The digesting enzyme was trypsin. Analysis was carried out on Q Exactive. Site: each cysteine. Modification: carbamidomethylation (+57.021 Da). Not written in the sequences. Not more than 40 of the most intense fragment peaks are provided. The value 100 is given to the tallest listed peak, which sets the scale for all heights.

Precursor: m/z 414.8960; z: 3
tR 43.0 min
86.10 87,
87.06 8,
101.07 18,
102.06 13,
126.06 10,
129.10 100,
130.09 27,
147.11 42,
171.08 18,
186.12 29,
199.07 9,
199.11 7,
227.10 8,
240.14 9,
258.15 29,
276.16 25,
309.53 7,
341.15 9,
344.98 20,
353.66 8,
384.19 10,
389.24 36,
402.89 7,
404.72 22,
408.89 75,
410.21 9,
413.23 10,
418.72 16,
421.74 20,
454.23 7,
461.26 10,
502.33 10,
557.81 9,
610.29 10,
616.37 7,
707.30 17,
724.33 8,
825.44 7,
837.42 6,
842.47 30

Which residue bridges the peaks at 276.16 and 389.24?
The distance between the peaks is 113.08, which fits the residue mass of leucine or isoleucine (L/I), 113.08.

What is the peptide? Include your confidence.
QSGKPENIIEK [almost certain, 99%]

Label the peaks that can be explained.
y1 at 147.11, y2 at 276.16, y3 at 389.24, y4 at 502.33, y5 at 616.37, y7 at 842.47, y7++ at 421.74, y10++ at 557.81, y1-H2O at 129.10, y1-NH3 at 130.09, y2-H2O at 258.15, y7-NH3 at 825.44, y7-NH3++ at 413.23, b2-NH3 at 199.07, b4-NH3 at 384.19, b6-NH3 at 610.29, b7-NH3 at 724.33, b8-NH3 at 837.42, b8-H2O++ at 418.72, a1 at 101.07, prec-H2O+++ at 408.89, int GK at 186.12, int PE-CO at 199.11, int PE at 227.10, int PEN at 341.15, int PENI at 454.23, immonium L/I at 86.10, immonium N at 87.06, immonium E at 102.06

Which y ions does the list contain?
y1, y2, y3, y4, y5, y7 and y10.

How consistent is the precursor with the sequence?
From the calculated m/z, 414.8945, an error of +3.7 ppm follows.

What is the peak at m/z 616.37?
The ion y5 gives the peak at m/z 616.37; it corresponds to the last 5 residues (NIIEK), charge 1+.

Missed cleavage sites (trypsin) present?
It has none.